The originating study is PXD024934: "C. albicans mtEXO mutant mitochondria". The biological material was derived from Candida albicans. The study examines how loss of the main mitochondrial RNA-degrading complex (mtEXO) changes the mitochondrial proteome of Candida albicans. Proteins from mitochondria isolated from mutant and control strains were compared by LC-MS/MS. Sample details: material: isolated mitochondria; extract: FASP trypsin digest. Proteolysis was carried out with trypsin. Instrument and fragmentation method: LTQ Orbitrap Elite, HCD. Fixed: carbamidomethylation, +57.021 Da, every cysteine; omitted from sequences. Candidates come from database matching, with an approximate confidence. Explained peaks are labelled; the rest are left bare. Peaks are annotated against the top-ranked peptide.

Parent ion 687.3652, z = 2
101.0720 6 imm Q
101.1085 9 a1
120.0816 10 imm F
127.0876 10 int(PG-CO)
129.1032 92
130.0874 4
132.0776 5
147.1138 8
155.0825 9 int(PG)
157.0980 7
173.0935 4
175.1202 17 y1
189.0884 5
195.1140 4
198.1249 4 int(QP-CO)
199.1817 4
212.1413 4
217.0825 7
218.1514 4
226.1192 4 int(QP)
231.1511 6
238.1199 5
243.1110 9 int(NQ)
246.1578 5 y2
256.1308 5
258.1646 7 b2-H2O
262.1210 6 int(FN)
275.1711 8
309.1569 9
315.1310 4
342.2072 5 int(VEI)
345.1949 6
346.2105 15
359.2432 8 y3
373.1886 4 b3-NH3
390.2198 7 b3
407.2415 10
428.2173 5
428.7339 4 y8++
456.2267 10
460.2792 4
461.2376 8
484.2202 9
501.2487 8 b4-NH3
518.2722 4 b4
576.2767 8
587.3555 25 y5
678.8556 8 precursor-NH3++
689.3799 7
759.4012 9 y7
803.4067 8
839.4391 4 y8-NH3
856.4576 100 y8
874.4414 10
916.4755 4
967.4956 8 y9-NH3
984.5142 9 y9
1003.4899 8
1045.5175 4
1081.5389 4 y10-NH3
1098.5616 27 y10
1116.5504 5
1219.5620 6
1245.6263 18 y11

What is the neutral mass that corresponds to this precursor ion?
Taking the proton mass 1.00728 off the m/z and then multiplying by 2 gives 1372.716 Da.

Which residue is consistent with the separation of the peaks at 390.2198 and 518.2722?
It works out to 128.0524, which fits glutamine (Q) (residue mass 128.0586).

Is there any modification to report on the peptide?
None.

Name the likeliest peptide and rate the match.
KFNQPGDVEIAR (very high)
Probable co-eluting peptide: GVSEEANLNETGR (2+), giving b2 157.0980, y5 576.2767, y7 803.4067, y8 874.4414, y9 1003.4899, y11 1219.5620